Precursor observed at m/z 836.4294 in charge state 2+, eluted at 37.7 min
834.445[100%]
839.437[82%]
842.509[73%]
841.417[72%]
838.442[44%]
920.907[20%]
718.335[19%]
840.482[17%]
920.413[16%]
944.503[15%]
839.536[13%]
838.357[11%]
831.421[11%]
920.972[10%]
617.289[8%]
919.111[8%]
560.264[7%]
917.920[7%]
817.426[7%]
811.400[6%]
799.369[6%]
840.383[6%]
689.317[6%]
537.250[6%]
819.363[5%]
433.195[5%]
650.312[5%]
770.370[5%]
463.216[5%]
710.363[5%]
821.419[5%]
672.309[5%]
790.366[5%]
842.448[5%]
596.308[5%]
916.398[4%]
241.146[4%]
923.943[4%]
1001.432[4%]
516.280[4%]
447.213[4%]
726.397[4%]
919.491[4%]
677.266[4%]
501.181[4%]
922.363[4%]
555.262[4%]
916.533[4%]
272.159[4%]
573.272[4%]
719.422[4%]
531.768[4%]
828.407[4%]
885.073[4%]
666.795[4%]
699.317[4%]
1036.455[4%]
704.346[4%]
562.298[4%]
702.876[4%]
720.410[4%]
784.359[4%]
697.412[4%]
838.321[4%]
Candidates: no reliable match
Neutral mass: 1670.844 Da

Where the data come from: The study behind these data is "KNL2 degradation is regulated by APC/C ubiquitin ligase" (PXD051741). Sample organism: Arabidopsis thaliana. The digestion used trypsin. Data were collected on maXis.